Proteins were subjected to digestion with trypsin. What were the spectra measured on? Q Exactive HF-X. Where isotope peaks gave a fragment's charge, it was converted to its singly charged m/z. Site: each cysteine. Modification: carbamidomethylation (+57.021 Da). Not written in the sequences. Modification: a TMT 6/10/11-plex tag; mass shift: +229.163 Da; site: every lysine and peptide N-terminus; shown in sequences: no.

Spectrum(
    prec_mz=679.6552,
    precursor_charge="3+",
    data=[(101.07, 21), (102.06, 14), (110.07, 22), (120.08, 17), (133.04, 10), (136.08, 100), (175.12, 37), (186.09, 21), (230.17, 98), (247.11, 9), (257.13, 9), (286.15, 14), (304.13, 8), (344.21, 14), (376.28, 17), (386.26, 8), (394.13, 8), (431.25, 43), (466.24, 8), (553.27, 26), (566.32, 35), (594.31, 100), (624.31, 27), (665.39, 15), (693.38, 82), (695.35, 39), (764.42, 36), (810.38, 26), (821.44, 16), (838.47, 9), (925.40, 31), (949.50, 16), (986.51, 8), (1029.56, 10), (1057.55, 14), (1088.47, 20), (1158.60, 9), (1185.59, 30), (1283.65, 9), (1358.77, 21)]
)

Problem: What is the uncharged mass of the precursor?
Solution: 2035.944 Da, found by subtracting 1.00728 from the m/z and multiplying the difference by 3.

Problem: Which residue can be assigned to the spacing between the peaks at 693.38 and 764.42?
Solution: Observed difference: 71.04. Matching residue: alanine (A). Residue mass: 71.04.

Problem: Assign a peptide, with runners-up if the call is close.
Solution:
- NSYVAGQYDDAASYQR: almost certain, 99%

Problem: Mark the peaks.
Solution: 101.07 = immonium Q, 136.08 = immonium Y, 175.12 = y_1, 186.09 = int. GQ, 230.17 = cleaved tag, 257.13 = int. AGQ, 286.15 = y_2-NH3, 344.21 = b_1, 394.13 = int. YDD, 431.25 = b_2, 466.24 = y_3, 553.27 = y_4, 566.32 = a_3, 594.31 = b_3, 624.31 = y_5, 665.39 = a_4, 693.38 = b_4, 695.35 = y_6, 764.42 = b_5, 810.38 = y_7, 821.44 = b_6, 925.40 = y_8, 949.50 = b_7, 1088.47 = y_9

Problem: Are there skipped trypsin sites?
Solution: Missed cleavages: none.

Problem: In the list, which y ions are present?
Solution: y1, y3, y4, y5, y6, y7, y8 and y9.

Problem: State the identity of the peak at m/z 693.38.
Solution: The signal at m/z 693.38 corresponds to b_4, namely the first 4 residues (NSYV), charge 1+.

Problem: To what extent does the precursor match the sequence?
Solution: Expected m/z 679.6552; deviation 0.0 ppm.